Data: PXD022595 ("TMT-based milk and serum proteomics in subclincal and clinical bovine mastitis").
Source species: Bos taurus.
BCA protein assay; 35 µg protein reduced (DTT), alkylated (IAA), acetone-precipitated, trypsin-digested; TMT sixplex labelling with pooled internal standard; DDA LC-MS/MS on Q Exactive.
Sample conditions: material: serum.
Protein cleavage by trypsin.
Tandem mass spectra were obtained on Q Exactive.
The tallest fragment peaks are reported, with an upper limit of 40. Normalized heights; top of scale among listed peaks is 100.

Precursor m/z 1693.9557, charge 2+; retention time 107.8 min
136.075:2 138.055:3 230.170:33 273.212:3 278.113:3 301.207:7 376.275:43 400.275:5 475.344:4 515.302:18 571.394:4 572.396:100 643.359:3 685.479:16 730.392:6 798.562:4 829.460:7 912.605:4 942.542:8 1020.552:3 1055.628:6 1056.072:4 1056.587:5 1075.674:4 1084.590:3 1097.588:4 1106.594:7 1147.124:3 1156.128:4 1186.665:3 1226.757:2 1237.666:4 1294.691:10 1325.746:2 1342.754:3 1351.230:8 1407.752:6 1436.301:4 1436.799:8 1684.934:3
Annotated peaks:
  376.28 y1 +K(tmt)
  475.34 y2 +V
  572.40 y3 +P
  685.48 y4 +L
  798.56 y5 +L
  912.61 y6 +N
  1075.67 y7 +Y
  1436.30 y24(2+)
  301.21 b1 +(tmt)-A
  400.28 b2 +V
  515.30 b3 +D
  643.36 b4 +Q
  730.39 b5 +S
  829.46 b6 +V
  942.54 b7 +L
  1055.63 b8 +L
  1186.67 b9 +M
  1020.55 b17(2+)
  1056.07 b18(2+) +A
  1106.59 b19(2+) +T
  1156.13 b20(2+) +V
  1237.67 b21(2+) +Y
  1294.69 b22(2+) +N
  1351.23 b23(2+) +L
  1325.75 b10-17
  1097.59 b19-18(2+)
  1147.12 b20-18(2+)
  273.21 a1
  1684.93 precursor-17(2+)
  278.11 int. YN
  136.08 imm. Y
  230.17 cleaved tag
  1436.80 y24(2+) isotope
Plausible peptides:
1. (tmt)-AVDQSVLLMRPEAELSAATVYNLLPVK(tmt) as its M+1 isotope: 0.90
Modifications: a TMT 6/10/11-plex tag on the N-terminus and a TMT 6/10/11-plex tag on K27
Molecular formula: C147[13C]8H259N35[15N]2O44S
Explained intensity: 93%
Source protein: Alpha-2-macroglobulin (A2M, Q7SIH1)
Residues: 599-625
Taxon: Bos taurus
Observed mass: 3385.897 Da (M+1 peak)
Residues whose order the peaks leave open: R10-A17